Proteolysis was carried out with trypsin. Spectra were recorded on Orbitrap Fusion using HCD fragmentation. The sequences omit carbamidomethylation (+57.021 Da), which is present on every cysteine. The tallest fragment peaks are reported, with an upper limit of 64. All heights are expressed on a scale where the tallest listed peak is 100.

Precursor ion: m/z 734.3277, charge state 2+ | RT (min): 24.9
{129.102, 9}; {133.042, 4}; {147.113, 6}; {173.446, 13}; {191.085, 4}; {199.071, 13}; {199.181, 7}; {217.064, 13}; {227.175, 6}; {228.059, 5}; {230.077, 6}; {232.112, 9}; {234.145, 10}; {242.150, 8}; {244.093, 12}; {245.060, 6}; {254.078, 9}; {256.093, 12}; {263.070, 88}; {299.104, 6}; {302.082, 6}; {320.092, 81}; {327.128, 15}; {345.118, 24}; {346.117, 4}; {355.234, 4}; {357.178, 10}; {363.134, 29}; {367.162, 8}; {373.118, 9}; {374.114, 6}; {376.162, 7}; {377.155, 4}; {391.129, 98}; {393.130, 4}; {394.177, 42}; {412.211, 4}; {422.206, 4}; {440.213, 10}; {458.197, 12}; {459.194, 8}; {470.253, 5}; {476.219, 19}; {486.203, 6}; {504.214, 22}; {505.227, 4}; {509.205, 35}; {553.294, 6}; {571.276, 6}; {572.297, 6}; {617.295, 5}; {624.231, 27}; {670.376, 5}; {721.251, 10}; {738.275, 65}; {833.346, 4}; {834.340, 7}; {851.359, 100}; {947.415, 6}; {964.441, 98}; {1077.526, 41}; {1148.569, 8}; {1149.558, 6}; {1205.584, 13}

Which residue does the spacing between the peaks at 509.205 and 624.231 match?
The difference is 115.026, which corresponds to aspartate (D), residue mass 115.027.

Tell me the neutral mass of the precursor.
The m/z less the proton mass (1.00728), all multiplied by 2, is 1466.641 Da.

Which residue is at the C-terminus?
Lysine, written K.

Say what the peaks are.
* 147.113 = y(1) +K
* 234.145 = y(2) +S
* 394.177 = y(3) +C
* 509.205 = y(4) +D
* 624.231 = y(5) +D
* 738.275 = y(6) +N
* 851.359 = y(7) +L
* 964.441 = y(8) +I
* 1077.526 = y(9) +I
* 1148.569 = y(10) +A
* 1205.584 = y(11) +G
* 263.070 = b(2) +M(+15.99)D
* 320.092 = b(3) +G
* 391.129 = b(4) +A
* 504.214 = b(5) +I
* 617.295 = b(6) +I
* 129.102 = y(1)-H2O
* 376.162 = y(3)-H2O
* 721.251 = y(6)-NH3
* 833.346 = y(7)-H2O
* 947.415 = y(8)-NH3
* 199.071 = b(2)-CH4SO
* 245.060 = b(2)-H2O
* 256.093 = b(3)-CH4SO
* 302.082 = b(3)-H2O
* 327.128 = b(4)-CH4SO
* 373.118 = b(4)-H2O
* 440.213 = b(5)-CH4SO
* 486.203 = b(5)-H2O
* 363.134 = a(4)
* 476.219 = a(5)
* 199.181 = int(II-CO)
* 227.175 = int(II)
* 230.077 = int(ND)
* 242.150 = int(GAI)
* 244.093 = int(DGA)
* 355.234 = int(GAII)
* 357.178 = int(DGAI)
* 133.042 = immonium C(cam)

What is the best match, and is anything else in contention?
1. M(+15.99)DGAIILNDDCSK, 99%

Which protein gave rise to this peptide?
DNA integrity scanning protein DisA (disA, Q8RGW9), residues 68 to 80.

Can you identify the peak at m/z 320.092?
m/z 320.092 corresponds to b(3), i.e. the first 3 residues (MDG), charge 1+.

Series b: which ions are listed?
b2, b3, b4, b5 and b6.